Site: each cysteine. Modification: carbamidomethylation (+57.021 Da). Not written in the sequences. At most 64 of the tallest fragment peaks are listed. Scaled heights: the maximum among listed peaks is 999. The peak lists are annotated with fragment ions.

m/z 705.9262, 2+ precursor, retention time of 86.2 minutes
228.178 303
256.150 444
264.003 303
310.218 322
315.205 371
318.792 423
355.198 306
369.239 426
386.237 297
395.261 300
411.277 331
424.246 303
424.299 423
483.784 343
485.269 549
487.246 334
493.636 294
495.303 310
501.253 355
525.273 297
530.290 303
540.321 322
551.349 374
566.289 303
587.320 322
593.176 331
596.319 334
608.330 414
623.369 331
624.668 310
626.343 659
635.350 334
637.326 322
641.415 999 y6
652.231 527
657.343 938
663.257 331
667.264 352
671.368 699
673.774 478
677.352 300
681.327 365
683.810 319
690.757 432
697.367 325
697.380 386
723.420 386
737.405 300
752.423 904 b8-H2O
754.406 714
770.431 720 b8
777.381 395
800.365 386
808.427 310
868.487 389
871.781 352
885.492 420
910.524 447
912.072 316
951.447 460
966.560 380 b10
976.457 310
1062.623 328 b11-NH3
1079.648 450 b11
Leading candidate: AVAVTNTLPVLLSL (confidence 60%)
Precursor neutral mass: 1409.838 Da

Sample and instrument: Protease used: trypsin. What were the spectra measured on? timsTOF Pro.